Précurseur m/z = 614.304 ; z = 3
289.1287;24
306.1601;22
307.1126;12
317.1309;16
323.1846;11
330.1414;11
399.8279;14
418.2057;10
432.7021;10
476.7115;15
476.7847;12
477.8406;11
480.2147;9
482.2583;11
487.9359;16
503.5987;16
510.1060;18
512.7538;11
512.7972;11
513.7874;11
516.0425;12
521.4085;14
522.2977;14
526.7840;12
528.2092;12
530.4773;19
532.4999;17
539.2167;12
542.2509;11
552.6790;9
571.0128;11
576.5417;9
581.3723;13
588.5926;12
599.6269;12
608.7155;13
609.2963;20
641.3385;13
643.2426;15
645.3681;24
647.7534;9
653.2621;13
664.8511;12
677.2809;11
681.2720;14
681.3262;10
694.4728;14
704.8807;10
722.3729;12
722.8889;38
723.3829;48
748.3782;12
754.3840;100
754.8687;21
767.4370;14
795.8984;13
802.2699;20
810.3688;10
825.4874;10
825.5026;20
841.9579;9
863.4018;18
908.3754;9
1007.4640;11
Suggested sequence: WFPEGPTHMLPLLM[Oxidation]R
Estimated confidence: strong, 85%
Alternative assignments: anything else (very weak, 15%)
Mods: oxidation on M14 | Formula: C86H129N21O20S2 | Bond coverage: 4 of 14 | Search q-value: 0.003 | Observed mass: 1839.890 Da | Residues the ladder does not order: W1-F2, P3-E4, G5-H8, M9-L10, P11-R15
Peak assignments:
- 645.3681: y5
- 323.1846: y5²⁺
- 641.3385: y11²⁺
- 754.3840: y13²⁺ +PE
- 476.7115: b8²⁺
- 418.2057: y3-NH3
- 581.3723: y5-CH4SO
- 825.4874: y7-CH4SO
- 306.1601: a2

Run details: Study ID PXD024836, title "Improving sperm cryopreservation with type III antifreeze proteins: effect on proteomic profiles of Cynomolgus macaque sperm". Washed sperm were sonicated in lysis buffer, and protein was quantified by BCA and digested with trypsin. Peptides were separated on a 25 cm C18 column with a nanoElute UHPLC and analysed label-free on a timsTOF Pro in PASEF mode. Sample details: organism: Macaca fascicularis; material: sperm. The peptides come from proteins digested with trypsin. MS used: timsTOF Pro.